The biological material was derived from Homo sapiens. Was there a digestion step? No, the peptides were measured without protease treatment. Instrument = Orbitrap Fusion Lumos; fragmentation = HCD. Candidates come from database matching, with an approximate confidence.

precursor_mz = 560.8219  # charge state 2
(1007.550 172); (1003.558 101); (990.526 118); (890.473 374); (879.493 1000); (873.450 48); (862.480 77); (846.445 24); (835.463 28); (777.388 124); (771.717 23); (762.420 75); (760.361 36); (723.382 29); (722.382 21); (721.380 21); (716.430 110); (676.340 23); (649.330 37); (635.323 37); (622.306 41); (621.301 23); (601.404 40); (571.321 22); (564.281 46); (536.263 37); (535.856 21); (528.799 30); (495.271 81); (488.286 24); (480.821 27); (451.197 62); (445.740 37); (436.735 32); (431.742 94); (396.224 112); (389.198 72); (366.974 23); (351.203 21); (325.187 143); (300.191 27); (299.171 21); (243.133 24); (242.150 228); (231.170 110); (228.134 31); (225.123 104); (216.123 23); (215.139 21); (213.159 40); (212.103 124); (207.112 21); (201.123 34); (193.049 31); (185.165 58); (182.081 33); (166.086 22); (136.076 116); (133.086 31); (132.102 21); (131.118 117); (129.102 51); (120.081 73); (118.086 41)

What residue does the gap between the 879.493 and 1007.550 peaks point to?
Observed difference: 128.057. Matching residue: glutamine (Q). Residue mass: 128.059.

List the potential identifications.
IQYDRTLLV
How sure: 99%
Lower-ranked matches: none

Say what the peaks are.
118.086 is y1 | 231.170 is y2 | 601.404 is y5 | 716.430 is y6 | 879.493 is y7 | 1007.550 is y8 | 242.150 is b2 | 676.340 is b5 | 777.388 is b6 | 389.198 is b6^2+ | 890.473 is b7 | 445.740 is b7^2+ | 1003.558 is b8 | 213.159 is y2-H2O | 990.526 is y8-NH3 | 495.271 is y8-H2O^2+ | 225.123 is b2-NH3 | 760.361 is b6-NH3 | 873.450 is b7-NH3 | 436.735 is b7-H2O^2+ | 862.480 is a7 | 215.139 is int. TL | 136.076 is immonium Y

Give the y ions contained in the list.
y1, y2, y5, y6, y7 and y8.

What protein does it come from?
Small ribosomal subunit protein uS9 (RPS16, P62249), residues 113 to 121.

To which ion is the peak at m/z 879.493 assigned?
m/z 879.493 corresponds to y7, i.e. the last 7 residues (YDRTLLV), charge 1+.

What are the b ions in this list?
b2, b5, b6, b7 and b8.